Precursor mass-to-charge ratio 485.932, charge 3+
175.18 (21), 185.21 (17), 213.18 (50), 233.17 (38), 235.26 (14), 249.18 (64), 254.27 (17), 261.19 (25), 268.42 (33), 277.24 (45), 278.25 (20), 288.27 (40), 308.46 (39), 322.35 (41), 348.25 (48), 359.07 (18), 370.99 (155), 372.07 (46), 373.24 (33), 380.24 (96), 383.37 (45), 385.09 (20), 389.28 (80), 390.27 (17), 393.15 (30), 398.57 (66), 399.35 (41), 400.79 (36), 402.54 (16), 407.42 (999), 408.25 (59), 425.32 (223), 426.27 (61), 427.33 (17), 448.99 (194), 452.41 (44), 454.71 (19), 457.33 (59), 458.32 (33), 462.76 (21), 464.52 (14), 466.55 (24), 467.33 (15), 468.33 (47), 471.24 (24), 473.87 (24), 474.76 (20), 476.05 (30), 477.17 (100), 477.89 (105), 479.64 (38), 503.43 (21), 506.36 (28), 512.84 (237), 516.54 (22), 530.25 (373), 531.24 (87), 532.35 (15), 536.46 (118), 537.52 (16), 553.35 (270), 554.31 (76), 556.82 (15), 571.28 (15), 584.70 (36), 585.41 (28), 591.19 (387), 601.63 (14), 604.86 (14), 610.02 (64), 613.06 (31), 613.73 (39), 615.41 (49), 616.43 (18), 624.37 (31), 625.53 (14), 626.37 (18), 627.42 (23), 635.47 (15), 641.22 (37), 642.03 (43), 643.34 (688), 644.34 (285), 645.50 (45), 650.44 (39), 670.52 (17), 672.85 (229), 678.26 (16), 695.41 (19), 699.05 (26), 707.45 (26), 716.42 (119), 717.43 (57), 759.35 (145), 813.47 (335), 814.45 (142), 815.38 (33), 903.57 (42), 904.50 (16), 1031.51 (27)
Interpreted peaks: 175.18 is y1 +R, 288.27 is y2 +L, 425.32 is y3 +H, 553.35 is y4 +Q, 716.42 is y5 +Y, 813.47 is y6 +P, 407.42 is y6++, 650.44 is y10++, 383.37 is b3 +RPE, 530.25 is b4 +F, 643.34 is b5 +I, 322.35 is b5++, 370.99 is b6++ +P, 903.57 is b7 +Y, 452.41 is b7++, 1031.51 is b8 +Q, 426.27 is y3 isotope, 531.24 is b4 isotope, 554.31 is y4 isotope, 644.34 is b5 isotope, 717.43 is y5 isotope, 814.45 is y6 isotope, 904.50 is b7 isotope
Potential peptides:
1) RPEFIPYQHLR	0.99
Molecular formula: C68H102N20O16; Backbone bonds with an ion: 9 of 10; Measured neutral mass: 1454.774 Da; Residues the ladder does not order: P2-E3

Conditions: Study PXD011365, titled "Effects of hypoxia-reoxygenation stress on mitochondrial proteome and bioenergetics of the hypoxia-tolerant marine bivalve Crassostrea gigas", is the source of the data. The sample analysed here came from Magallana gigas. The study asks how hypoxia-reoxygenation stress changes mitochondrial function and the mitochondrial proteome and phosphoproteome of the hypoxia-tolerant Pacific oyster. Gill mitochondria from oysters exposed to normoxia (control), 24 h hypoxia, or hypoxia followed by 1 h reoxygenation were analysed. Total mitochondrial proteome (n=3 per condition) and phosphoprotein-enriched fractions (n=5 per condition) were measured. Conditions of this sample: material: gill mitochondria; extract: phosphoprotein-enriched mitochondrial proteins. Proteins were digested with trypsin. Fragments were measured at unit resolution, so match them within 0.5 m/z.